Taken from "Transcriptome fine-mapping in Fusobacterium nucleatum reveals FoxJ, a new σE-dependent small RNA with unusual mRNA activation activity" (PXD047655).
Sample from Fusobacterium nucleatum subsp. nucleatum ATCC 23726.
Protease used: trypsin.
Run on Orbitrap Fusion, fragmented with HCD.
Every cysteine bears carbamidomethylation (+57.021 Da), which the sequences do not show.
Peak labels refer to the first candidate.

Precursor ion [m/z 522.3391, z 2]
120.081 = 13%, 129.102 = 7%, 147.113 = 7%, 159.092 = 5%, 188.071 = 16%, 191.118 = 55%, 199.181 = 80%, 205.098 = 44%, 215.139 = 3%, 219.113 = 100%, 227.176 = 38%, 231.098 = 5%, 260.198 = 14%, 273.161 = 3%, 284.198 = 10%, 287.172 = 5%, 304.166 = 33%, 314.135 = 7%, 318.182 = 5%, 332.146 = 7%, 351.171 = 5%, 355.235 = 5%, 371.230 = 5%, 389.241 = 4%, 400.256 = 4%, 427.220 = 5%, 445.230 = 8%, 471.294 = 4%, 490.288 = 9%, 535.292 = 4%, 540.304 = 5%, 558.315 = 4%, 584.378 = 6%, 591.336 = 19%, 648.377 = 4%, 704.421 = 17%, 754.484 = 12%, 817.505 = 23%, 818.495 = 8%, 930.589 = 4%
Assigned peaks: y1 +K 147.113; y2 +L 260.198; y3 +E 389.241; y4 +T 490.288; y5 +T 591.336; y6 +L 704.421; y7 +L 817.505; y8 +L 930.589; b2 +LL 227.176; y1-H2O 129.102; y3-H2O 371.230; a2 199.181; int(TTE-H2O) 314.135; int(TTE) 332.146; int(LTTE) 445.230
ID: LLLLTTELK
Estimated confidence: very strong
PTMs: none
Error: -0.1 ppm
Explained intensity: 41%
Backbone bonds with an ion: 8 of 8
Protein: Response regulator receiver domain protein (HMPREF0397_0773, D5RC38)
Location: 212-220
Species: Fusobacterium nucleatum
Neutral mass: 1042.664 Da
Likely co-fragmented peptide: IIGILALGM[Oxidation]K [z=2] - b3 284.198; y3 351.171; y5 535.292; y6 648.377